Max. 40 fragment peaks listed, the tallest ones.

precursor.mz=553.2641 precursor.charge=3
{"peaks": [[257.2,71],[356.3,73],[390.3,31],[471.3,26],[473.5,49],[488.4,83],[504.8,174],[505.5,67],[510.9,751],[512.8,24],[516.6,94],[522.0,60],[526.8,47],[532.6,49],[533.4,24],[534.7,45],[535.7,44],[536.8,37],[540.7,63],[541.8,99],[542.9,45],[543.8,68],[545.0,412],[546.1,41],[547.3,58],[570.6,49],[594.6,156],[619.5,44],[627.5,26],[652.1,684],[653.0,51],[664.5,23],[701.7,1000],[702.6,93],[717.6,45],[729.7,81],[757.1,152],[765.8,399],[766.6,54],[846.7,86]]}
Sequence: GAQVDVGGDTTNSTAHK
Confidence: fairly high
Formula: C66H108N22O28
Explained intensity: 68%
Bonds covered: 6 of 16
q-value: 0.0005
Measured neutral mass: 1656.770 Da
Stretches of unproven order: G1-A2, G8-K17
Identified fragments: 257.2 (b3) | 356.3 (b4) | 471.3 (b5) | 510.9 (y15(3+)) | 516.6 (y10(2+)) | 545.0 (y11(2+)) | 570.6 (b6) | 594.6 (y12(2+)) | 627.5 (b7) | 652.1 (y13(2+)) | 701.7 (y14(2+)) | 765.8 (y15(2+))

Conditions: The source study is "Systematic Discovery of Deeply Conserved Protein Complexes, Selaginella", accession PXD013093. The biological source of the sample is Selaginella moellendorffii. The proteins had been digested by trypsin. Instrument of acquisition: Orbitrap Fusion Lumos. Fragments were measured at unit resolution, so match them within 0.5 m/z.